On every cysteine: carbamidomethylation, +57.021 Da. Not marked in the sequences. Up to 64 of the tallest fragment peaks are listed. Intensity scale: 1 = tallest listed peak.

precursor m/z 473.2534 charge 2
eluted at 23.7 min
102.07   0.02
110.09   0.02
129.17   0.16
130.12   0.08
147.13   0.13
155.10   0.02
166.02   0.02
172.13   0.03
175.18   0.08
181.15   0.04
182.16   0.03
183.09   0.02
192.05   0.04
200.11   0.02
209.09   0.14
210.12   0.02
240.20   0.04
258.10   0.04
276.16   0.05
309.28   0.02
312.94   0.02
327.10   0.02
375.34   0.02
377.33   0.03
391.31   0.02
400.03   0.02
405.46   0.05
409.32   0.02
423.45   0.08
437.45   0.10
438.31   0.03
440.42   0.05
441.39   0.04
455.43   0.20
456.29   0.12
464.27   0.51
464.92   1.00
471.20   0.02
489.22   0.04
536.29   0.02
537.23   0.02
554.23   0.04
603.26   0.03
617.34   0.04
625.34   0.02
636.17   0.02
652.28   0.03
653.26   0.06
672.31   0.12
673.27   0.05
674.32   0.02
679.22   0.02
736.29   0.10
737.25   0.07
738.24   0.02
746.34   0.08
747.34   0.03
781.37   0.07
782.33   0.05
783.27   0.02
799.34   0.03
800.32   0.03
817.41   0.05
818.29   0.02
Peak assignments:
- 129.17: y1-18
- 147.13: y1
- 172.13: a2
- 200.11: b2
- 258.10: y2-18
- 276.16: y2
- 375.34: y3
- 464.27: parent-18(2+)
- 471.20: y4-18
- 489.22: y4
- 554.23: b5-17
- 617.34: y5
- 652.28: b6-18
- 653.26: b6-17
- 746.34: y6
- 747.34: y6+i
- 781.37: b7-18
- 799.34: b7
- 817.41: y7
- 818.29: y7+i
Peptide matches:
1) QAEKNVEK (almost certain)
Mods: none; Chemical formula: C39H68N12O15; Explained intensity: 33%; Precursor neutral mass: 944.492 Da

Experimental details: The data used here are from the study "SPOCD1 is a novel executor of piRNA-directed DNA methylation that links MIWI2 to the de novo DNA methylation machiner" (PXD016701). Taxonomy: Mus musculus. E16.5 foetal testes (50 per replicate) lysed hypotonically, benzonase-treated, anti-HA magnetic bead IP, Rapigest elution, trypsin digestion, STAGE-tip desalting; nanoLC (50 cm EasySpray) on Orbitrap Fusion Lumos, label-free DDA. The sample: material: foetal testis; time: embryonic day 16.5; genotype: Spocd1 HA-tagged (Spocd1HA/+); treatment: benzonase; extract: anti-HA immunoprecipitation. Digestion of the proteins employed trypsin. The measurements used Orbitrap Fusion Lumos as the mass spectrometer and HCD for fragmentation. Expect fragment mass errors of up to 0.5 m/z.